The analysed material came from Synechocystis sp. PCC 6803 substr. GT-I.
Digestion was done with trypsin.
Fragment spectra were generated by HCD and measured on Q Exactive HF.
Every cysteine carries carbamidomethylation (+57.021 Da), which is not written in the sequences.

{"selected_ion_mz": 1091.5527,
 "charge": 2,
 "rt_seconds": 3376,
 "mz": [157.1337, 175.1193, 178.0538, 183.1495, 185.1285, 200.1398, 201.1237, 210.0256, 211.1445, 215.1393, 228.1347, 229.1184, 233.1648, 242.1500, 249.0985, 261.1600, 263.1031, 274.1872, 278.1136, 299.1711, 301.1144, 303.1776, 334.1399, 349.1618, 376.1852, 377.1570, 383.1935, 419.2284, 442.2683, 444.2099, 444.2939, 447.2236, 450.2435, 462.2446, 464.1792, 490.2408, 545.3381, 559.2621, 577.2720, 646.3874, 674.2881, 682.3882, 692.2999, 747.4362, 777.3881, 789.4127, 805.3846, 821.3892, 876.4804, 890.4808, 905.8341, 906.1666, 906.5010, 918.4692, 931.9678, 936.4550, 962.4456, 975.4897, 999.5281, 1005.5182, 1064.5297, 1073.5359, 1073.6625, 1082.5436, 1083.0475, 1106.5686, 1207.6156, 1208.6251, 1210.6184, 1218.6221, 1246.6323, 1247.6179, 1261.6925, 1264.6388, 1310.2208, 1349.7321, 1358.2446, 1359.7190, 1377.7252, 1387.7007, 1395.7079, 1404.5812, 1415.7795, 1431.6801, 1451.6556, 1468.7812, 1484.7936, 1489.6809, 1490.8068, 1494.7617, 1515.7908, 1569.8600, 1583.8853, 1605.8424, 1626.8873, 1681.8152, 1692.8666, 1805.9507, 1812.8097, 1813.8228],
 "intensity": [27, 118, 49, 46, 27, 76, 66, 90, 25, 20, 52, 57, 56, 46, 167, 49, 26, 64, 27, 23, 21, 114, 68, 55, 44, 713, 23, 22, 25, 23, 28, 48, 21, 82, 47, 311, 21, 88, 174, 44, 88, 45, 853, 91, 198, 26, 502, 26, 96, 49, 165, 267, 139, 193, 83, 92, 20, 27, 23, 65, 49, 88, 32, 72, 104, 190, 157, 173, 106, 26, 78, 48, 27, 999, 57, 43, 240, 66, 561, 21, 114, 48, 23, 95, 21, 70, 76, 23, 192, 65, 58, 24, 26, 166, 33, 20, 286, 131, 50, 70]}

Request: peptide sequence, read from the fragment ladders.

A neutral mass of 2181.091 Da follows from the precursor at m/z 1091.5527 with charge 2+.

y series read C-terminus first; origin at water plus a proton (19.018):
y1 175.1193: +156.1015 = R
y2 274.1872: +99.0679 = V
y4 444.2939: +170.1067 = maybe A + V, or G + L/I; order not shown
y5 545.3381: +101.0442 = T
y6 646.3874: +101.0493 = T
y7 747.4362: +101.0488 = T
y8 876.4804: +129.0442 = E
y9 1005.5182: +129.0378 = E
y10 1106.5686: +101.0504 = T
y11 1207.6156: +101.0470 = T
y12 1264.6388: +57.0232 = G
y13 1377.7252: +113.0864 = L/I
y14 1490.8068: +113.0816 = L/I
y15 1605.8424: +115.0356 = D
y16 1692.8666: +87.0242 = S
y17 1805.9507: +113.0841 = L/I
Whole peptide (MH+) minus the last y ion: 376.15 = a gap that this step does not resolve

b ions read from the N-terminal end; the starting point is a proton (1.007):
b2 249.0985: +248.0912 = maybe M(+15.99) + T; order not shown
b3 377.1570: +128.0585 = Q
b4 490.2408: +113.0838 = L/I
b5 577.2720: +87.0312 = S
b6 692.2999: +115.0279 = D
b7 805.3846: +113.0847 = L/I
b8 918.4692: +113.0846 = L/I
b9 975.4897: +57.0205 = G

Together the steps give <248.0912>QLSDLLGTTEETTT<170.1067>VR, with each open stretch written as its mass. I and L are not distinguished.

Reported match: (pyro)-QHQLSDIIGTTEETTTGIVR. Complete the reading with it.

Gap 248.0912 -> (pyro)-QH (248.091)
Gap 170.1067 -> GI (170.106)
The whole peptide comes to 2181.091 Da, against 2181.091 measured.

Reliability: 0.99
Fragment matches:
y12: 1264.6388
b6: 692.2999
b3: 377.1570
y13: 1377.7252
b7: 805.3846
b4: 490.2408
y16: 1692.8666
a7: 777.3881
b8: 918.4692
y14: 1490.8068
y10: 1106.5686
b5: 577.2720
y11 iso1: 1208.6251
b2: 249.0985
y15: 1605.8424
y11: 1207.6156
y17: 1805.9507
y1: 175.1193
precursor-NH3++: 1083.0475
y8: 876.4804
y7: 747.4362
b6-H2O: 674.2881
b5-H2O: 559.2621
a4: 462.2446
y12-H2O: 1246.6323
precursor-H2O++: 1082.5436
internal-LS: 201.1237
y13-H2O: 1359.7190
y9: 1005.5182
y2: 274.1872
internal-DI: 229.1184
a3: 349.1618
y12-NH3: 1247.6179
internal-QL: 242.1500
y6: 646.3874
y4: 444.2939
b9: 975.4897
internal-QLSD: 444.2099
y5: 545.3381